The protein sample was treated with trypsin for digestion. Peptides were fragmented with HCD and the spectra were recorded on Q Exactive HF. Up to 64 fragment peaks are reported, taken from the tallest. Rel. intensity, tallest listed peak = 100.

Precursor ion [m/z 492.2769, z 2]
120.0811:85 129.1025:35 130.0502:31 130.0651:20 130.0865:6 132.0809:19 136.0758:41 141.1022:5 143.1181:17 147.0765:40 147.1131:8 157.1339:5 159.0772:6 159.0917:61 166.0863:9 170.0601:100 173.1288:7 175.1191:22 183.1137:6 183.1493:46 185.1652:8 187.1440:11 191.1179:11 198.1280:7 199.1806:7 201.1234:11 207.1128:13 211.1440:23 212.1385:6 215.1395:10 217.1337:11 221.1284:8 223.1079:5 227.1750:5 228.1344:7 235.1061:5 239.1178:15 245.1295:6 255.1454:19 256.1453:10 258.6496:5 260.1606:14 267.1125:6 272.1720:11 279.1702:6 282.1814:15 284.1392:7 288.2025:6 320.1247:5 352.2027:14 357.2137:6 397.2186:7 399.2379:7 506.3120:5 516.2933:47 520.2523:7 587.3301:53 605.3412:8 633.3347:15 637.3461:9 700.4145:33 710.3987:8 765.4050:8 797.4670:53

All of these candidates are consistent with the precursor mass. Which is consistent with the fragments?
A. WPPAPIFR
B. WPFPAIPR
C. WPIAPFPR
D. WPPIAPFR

C fits best. Count the b and y ions that match: 5 for A, 6 for B, 9 for C and 5 for D.

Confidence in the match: high
Peak identities:
175.12  y1
272.17  y2
516.29  y4
258.65  y4^2+
587.33  y5
700.41  y6
797.47  y7
399.24  y7^2+
284.14  b2
255.15  y2-NH3
256.15  a2
282.18  int PIA
120.08  imm(F)
159.09  imm(W)